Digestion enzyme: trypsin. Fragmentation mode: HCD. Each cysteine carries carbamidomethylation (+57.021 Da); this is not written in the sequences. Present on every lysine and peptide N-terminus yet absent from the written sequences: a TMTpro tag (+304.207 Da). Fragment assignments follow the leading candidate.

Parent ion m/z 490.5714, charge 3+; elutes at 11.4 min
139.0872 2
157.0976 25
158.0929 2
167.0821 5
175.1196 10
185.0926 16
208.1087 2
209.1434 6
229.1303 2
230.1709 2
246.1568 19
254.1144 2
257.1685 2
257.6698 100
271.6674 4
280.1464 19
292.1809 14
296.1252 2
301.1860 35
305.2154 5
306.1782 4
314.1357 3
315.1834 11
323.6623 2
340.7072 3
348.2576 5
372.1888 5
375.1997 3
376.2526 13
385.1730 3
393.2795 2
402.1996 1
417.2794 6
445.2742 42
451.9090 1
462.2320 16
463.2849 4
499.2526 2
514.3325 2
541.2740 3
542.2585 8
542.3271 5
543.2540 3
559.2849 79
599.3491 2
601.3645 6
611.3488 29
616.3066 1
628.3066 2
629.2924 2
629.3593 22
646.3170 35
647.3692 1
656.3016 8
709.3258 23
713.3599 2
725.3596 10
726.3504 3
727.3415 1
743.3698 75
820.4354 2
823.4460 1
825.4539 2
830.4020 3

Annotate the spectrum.
175.1196: y1 +R, 246.1568: y2 +A, 375.1997: y3 +E, 462.2320: y4 +S, 559.2849: y5 +P, 280.1464: y5(2+), 646.3170: y6 +S, 323.6623: y6(2+), 743.3698: y7 +P, 372.1888: y7(2+), 830.4020: y8 +S, 376.2526: b1 +A, 543.2540: b2 +S[Phospho], 727.3415: b4 +PS, 158.0929: y1-17, 229.1303: y2-17, 541.2740: y5-18, 542.2585: y5-17, 628.3066: y6-18, 629.2924: y6-17, 725.3596: y7-18, 726.3504: y7-17, 445.2742: b2-98, 542.3271: b3-98, 629.3593: b4-98, 709.3258: b4-18, 348.2576: a1, 157.0976: internal PS-28, 167.0821: internal PS-18, 185.0926: internal PS, 296.1252: internal PSE-18, 314.1357: internal PSE, 385.1730: internal PSEA, 305.2154: intact tag

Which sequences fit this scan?
AS[Phospho]PSPSPSEAR
Probability correct: 99%